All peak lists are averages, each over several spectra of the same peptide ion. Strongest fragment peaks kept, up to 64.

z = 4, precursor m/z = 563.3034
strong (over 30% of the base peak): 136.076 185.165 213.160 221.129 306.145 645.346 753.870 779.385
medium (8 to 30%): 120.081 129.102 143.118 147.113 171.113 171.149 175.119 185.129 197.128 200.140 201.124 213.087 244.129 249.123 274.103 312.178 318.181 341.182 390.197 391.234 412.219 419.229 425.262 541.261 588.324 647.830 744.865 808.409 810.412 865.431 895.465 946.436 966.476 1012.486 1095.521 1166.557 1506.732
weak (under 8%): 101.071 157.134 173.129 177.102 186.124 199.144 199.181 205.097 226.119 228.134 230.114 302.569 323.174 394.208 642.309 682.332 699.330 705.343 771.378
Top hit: LVTFGIIPDKAETGYGYIHR
How sure: 0.99
Runners-up: none
Bonds covered: 16 of 19
What each peak is: 120.081 -> immonium F, 136.076 -> immonium Y, 143.118 -> internal GI-CO, 171.113 -> internal GI, 173.129 -> internal VT-CO, 175.119 -> y_1+, 177.102 -> internal FG-CO, 185.165 -> a_2+, 200.140 -> internal KA, 201.124 -> internal VT, 205.097 -> internal FG, 213.087 -> internal PD, 213.160 -> b_2+, 221.129 -> internal TF-CO, 244.129 -> internal DK, 249.123 -> internal TF, 306.145 -> internal TFG, 312.178 -> y_2+, 318.181 -> internal FGI, 323.174 -> y_5++, 341.182 -> internal PDK, 412.219 -> internal PDKA, 419.229 -> internal TFGI, 425.262 -> y_3+, 541.261 -> internal PDKAE, 588.324 -> y_4+, 642.309 -> internal PDKAET, 645.346 -> y_5+, 647.830 -> y_11++, 705.343 -> y_12++, 744.865 -> y_13-H2O++, 753.870 -> y_13++, 808.409 -> y_6+, 810.412 -> y_14++, 865.431 -> y_7+, 895.465 -> y_16++, 966.476 -> y_8+, 1095.521 -> y_9+, 1166.557 -> y_10+, 1506.732 -> y_13+

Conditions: The sample comes from Escherichia coli. Fragmented using HCD.